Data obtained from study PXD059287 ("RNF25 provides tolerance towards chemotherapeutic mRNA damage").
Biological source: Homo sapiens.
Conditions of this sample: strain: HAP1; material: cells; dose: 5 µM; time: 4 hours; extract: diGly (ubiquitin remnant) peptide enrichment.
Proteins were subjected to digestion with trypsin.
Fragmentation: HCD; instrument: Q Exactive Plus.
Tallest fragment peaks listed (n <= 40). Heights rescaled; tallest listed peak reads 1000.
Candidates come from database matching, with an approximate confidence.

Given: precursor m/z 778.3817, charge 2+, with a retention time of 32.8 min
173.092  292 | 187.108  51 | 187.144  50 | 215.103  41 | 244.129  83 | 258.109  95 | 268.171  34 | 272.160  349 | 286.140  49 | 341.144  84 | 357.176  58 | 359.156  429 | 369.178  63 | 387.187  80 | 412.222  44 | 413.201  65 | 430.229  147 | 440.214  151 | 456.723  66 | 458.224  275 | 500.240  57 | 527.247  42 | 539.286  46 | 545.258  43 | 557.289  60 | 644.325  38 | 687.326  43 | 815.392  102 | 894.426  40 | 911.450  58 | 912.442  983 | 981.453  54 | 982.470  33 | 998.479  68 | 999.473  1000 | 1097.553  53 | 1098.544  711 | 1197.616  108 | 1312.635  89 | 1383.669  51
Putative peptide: TAADVVSPGANSVDSR(+10)
Chance of being right: 99%
Formula: C56[13C]6H104N16[15N]4O26 | Calculated monoisotopic mass: 1554.7513 Da | Bond coverage: 10 of 15 | Neutral mass: 1554.749 Da | Order not fixed by the main ion series: T1-A2, G9-A10, N11-V13, S15-R16
Fragment annotation:
ion	m/z
b2	173.092
internal VS	187.108
internal DV	215.103
b3	244.129
internal AAD	258.109
y2	272.160
internal ADV	286.140
b4-H2O	341.144
internal AADV	357.176
b4	359.156
y3-H2O	369.178
y3	387.187
a5	430.229
b5-H2O	440.214
y9++	456.723
b5	458.224
y10++	500.240
b6-H2O	539.286
b6	557.289
b7	644.325
y6	687.326
y8	815.392
y9-H2O	894.426
y9	912.442
y10-H2O	981.453
y10	999.473
y11	1098.544
y12	1197.616
y13	1312.635
y14	1383.669